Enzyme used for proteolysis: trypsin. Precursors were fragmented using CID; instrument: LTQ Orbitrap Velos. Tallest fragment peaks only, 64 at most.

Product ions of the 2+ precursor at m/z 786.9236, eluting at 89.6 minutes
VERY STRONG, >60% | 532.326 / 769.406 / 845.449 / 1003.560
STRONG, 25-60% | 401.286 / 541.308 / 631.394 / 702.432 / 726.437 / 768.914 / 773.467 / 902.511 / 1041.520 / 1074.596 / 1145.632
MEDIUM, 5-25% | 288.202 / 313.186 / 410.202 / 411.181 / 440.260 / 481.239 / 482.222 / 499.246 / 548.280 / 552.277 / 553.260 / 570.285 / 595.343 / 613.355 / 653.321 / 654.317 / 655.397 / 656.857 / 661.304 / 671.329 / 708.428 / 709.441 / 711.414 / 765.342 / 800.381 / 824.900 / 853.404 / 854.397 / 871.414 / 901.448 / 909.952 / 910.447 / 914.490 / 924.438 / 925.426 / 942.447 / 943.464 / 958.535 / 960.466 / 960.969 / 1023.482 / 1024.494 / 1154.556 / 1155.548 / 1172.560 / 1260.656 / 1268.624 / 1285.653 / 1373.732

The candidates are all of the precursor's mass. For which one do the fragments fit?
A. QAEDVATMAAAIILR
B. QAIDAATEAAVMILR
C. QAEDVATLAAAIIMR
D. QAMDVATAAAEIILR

Answer: B
In terms of matched b and y ions, the counts are 5 for A, 22 for B, 3 for C and 5 for D.

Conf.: high
Annotated peaks:
- 288.202: y2
- 401.286: y3
- 532.326: y4
- 631.394: y5
- 702.432: y6
- 773.467: y7
- 902.511: y8
- 1003.560: y9
- 1074.596: y10
- 1145.632: y11
- 1260.656: y12
- 1373.732: y13
- 313.186: b3
- 499.246: b5
- 570.285: b6
- 671.329: b7
- 800.381: b8
- 871.414: b9
- 942.447: b10
- 1041.520: b11
- 1172.560: b12
- 1285.653: b13
- 410.202: b4-H2O
- 481.239: b5-H2O
- 482.222: b5-NH3
- 552.277: b6-H2O
- 553.260: b6-NH3
- 653.321: b7-H2O
- 853.404: b9-H2O
- 924.438: b10-H2O
- 925.426: b10-NH3
- 1024.494: b11-NH3
- 1154.556: b12-H2O
- 1268.624: b13-NH3